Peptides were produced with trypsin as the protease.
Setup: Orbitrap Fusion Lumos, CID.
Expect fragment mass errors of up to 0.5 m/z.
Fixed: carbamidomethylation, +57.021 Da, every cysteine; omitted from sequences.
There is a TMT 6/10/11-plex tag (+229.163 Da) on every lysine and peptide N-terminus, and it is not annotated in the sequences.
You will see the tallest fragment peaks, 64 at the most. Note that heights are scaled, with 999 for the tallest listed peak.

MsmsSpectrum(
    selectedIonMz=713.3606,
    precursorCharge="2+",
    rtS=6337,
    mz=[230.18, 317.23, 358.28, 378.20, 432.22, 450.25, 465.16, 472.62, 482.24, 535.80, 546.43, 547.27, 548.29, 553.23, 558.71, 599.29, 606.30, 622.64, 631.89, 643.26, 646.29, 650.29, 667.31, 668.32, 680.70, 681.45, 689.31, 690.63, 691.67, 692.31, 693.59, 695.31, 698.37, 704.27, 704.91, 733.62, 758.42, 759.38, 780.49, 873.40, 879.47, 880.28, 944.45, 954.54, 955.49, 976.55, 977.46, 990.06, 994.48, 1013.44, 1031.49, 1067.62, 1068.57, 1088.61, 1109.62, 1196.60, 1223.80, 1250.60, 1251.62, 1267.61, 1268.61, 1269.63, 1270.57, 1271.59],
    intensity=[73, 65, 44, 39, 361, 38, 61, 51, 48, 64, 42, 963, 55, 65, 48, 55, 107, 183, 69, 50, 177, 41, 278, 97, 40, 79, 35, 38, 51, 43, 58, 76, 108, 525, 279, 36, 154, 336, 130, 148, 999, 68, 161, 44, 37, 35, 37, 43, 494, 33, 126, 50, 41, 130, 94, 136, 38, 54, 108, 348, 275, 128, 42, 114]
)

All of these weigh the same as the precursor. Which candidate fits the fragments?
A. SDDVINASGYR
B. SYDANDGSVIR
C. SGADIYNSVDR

A - SDDVINASGYR. Matched b and y ion counts: 17 for A, 5 for B and 3 for C.

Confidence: 99%
Annotation: {"482.24": "y4", "553.23": "y5", "667.31": "y6", "780.49": "y7", "879.47": "y8", "994.48": "y9", "1109.62": "y10", "317.23": "b1", "432.22": "b2", "547.27": "b3", "646.29": "b4", "759.38": "b5", "873.40": "b6", "944.45": "b7", "1031.49": "b8", "1088.61": "b9", "1251.62": "b10", "378.20": "y3-NH3", "465.16": "y4-NH3", "650.29": "y6-NH3", "976.55": "y9-H2O", "977.46": "y9-NH3", "1013.44": "b8-H2O", "704.27": "p-H2O^2", "548.29": "b3+i", "668.32": "y6+i", "880.28": "y8+i"}